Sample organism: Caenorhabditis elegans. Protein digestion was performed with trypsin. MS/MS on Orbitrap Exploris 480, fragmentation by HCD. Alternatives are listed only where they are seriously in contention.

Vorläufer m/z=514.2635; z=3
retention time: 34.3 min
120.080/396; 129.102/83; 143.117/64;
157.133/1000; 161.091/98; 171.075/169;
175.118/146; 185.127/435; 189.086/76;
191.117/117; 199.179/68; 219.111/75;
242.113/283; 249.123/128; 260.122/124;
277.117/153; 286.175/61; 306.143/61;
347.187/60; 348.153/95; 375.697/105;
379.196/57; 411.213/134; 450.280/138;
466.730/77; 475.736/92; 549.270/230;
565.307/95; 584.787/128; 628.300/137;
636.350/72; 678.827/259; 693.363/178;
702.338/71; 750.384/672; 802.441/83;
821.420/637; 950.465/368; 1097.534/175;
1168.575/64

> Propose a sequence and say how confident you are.
ALTSAFEAGGADFKR - 0.99

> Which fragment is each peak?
{"175.12": "y1", "450.28": "y3", "565.31": "y4", "636.35": "y5", "693.36": "y6", "347.19": "y6^2+", "750.38": "y7", "375.70": "y7^2+", "821.42": "y8", "411.21": "y8^2+", "950.47": "y9", "475.74": "y9^2+", "1097.53": "y10", "549.27": "y10^2+", "1168.58": "y11", "584.79": "y11^2+", "628.30": "y12^2+", "678.83": "y13^2+", "185.13": "b2", "286.18": "b3", "466.73": "y9-H2O^2+", "702.34": "b7-H2O", "157.13": "a2", "161.09": "int(TS-CO)", "171.08": "int(TS-H2O)", "189.09": "int(TS)", "191.12": "int(AF-CO)", "219.11": "int(AF)", "242.11": "int(TSA-H2O)", "249.12": "int(FE-CO)", "260.12": "int(TSA)", "277.12": "int(FE)", "306.14": "int(SAF)", "348.15": "int(AFE)", "120.08": "Imm-F"}

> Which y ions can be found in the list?
y1, y3, y4, y5, y6, y7, y8, y9, y10, y11, y12 and y13.

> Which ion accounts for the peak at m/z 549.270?
At m/z 549.270: y10^2+, corresponding to the last 10 residues (FEAGGADFKR), charge 2+.

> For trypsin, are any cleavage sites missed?
n = 1; after K14.

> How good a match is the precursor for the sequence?
The expected m/z is 514.2633, making the error +0.3 ppm.